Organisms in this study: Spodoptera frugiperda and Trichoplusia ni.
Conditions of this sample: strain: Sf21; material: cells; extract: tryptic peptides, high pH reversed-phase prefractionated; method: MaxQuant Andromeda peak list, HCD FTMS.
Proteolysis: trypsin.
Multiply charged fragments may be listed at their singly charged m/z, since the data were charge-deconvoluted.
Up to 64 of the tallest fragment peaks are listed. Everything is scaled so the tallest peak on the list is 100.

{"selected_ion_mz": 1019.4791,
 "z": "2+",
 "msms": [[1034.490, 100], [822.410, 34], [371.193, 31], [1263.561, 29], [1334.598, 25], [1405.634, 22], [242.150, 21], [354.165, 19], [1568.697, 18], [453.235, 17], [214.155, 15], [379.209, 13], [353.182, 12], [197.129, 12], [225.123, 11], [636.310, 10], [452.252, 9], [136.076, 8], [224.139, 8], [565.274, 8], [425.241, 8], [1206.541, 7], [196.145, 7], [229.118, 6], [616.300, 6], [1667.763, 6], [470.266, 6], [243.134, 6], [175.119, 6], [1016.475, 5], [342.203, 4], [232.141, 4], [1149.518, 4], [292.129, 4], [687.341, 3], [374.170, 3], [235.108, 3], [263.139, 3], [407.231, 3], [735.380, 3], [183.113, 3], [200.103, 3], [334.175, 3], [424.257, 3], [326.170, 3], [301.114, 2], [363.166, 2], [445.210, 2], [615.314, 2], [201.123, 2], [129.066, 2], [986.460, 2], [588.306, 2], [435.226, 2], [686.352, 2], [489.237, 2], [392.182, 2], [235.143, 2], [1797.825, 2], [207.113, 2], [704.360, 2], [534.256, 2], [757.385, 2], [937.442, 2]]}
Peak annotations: 175.119 is y1; 232.141 is y2; 379.209 is y3; 565.274 is y5; 636.310 is y6; 735.380 is y7; 822.410 is y8; 937.442 is y9; 1034.490 is y10; 1149.518 is y11; 1206.541 is y12; 1263.561 is y13; 1334.598 is y14; 1405.634 is y15; 1568.697 is y16; 1667.763 is y17; 242.150 is b2; 371.193 is b3; 470.266 is b4; 704.360 is b6; 1016.475 is y10-H2O; 224.139 is b2-H2O; 225.123 is b2-NH3; 353.182 is b3-H2O; 354.165 is b3-NH3; 452.252 is b4-H2O; 453.235 is b4-NH3; 615.314 is b5-H2O; 616.300 is b5-NH3; 686.352 is b6-H2O; 687.341 is b6-NH3; 757.385 is b7-H2O; 986.460 is b10-H2O; 214.155 is a2; 129.066 is internal-AG; 200.103 is internal-AAG; 201.123 is internal-EV-CO; 207.113 is internal-YA-CO; 229.118 is internal-EV; 235.108 is internal-YA; 235.143 is internal-VY-CO; 243.134 is internal-LE; 263.139 is internal-VY; 301.114 is internal-AGGD; 334.175 is internal-VYA; 342.203 is internal-LEV; 363.166 is internal-YAAG; 374.170 is internal-EVY-H2O; 392.182 is internal-EVY; 136.076 is immonium Y
ID: QLEVYAAGGDPDSVAGEFGR
Estimated probability: 0.99
Intensity explained: 91%; Bonds covered: 17 of 19; Precursor neutral mass: 2036.944 Da